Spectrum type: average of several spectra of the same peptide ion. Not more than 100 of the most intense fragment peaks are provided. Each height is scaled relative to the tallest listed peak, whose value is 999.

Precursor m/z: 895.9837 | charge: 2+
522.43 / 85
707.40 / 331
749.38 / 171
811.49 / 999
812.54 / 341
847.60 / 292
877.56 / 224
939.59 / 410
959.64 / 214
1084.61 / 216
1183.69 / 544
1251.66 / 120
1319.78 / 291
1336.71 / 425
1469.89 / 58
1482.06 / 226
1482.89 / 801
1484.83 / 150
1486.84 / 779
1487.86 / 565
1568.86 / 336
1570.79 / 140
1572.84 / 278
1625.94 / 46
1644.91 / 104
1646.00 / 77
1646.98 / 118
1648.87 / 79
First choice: (+304.21)-GMDVC(+57.02)ISTTAK(+304.21) (prob. 90%)
Mods: an iTRAQ 8-plex tag on the N-terminus, carbamidomethylation on C5 and an iTRAQ 8-plex tag on K11; Chemical formula: C61[13C]14H131N19[15N]2O24S2; Share of listed intensity explained: 31%; Backbone bonds with an ion: 4 of 10; Organism: Arabidopsis thaliana; Residues whose order the peaks leave open: G1-D3, C5-I6, S7-T9, A10-K11
Assigned peaks:
y(2)+	522.43
b(4)+	707.40
y(5)+	811.49
y(5)+ isotope	812.54
y(7)+	1084.61
y(8)+	1183.69
b(9)-H2O+	1251.66

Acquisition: Organism of origin: Arabidopsis thaliana. Acquired with CID fragmentation. Fragments were measured at unit resolution, so match them within 0.5 m/z.